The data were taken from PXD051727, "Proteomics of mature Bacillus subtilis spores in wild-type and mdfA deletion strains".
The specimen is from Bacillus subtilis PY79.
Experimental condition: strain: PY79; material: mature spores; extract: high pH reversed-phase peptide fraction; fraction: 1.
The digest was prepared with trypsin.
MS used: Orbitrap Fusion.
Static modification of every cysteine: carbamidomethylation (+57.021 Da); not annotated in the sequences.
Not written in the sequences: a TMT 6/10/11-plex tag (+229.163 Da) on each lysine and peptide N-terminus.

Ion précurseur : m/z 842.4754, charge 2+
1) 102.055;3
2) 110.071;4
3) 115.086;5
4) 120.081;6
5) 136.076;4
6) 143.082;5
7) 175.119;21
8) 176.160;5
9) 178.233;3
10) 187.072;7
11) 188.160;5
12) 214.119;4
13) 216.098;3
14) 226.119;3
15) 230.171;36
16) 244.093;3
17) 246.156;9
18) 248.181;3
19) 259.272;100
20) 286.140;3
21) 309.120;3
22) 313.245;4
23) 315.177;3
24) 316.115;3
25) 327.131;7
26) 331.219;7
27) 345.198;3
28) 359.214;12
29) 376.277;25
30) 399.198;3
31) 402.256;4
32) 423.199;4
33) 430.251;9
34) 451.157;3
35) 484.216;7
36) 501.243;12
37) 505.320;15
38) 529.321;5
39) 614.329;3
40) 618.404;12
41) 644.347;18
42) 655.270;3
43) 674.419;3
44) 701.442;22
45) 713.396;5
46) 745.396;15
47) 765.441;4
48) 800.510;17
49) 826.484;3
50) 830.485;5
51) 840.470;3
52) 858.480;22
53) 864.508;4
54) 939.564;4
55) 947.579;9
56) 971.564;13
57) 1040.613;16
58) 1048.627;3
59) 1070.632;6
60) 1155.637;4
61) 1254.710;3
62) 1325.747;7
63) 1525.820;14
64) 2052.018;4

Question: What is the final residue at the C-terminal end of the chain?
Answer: Arginine, i.e. R.

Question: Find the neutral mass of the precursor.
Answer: Computed: 1682.936 Da. Method: (m/z − 1.00728) × 2.

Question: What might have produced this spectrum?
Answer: EAVDTLIVIPNDR (confidence 99%)

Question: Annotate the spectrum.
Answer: 175.119 y1, 501.243 y4, 614.329 y5, 713.396 y6, 826.484 y7, 939.564 y8, 1040.613 y9, 1155.637 y10, 1254.710 y11, 1325.747 y12, 359.214 b1, 430.251 b2, 529.321 b3, 644.347 b4, 745.396 b5, 858.480 b6, 971.564 b7, 1070.632 b8, 484.216 y4-NH3, 840.470 b6-H2O, 331.219 a1, 402.256 a2, 830.485 a6, 286.140 internal AVD, 327.131 internal PND, 102.055 Imm-E, 230.171 whole tag

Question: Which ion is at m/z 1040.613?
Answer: Ion y9 is the peak at m/z 1040.613: the last 9 residues (TLIVIPNDR), charge 1+.

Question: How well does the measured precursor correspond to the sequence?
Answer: We calculate m/z 842.4776, so the error is -2.6 ppm.

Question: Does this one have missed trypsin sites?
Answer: No missed sites.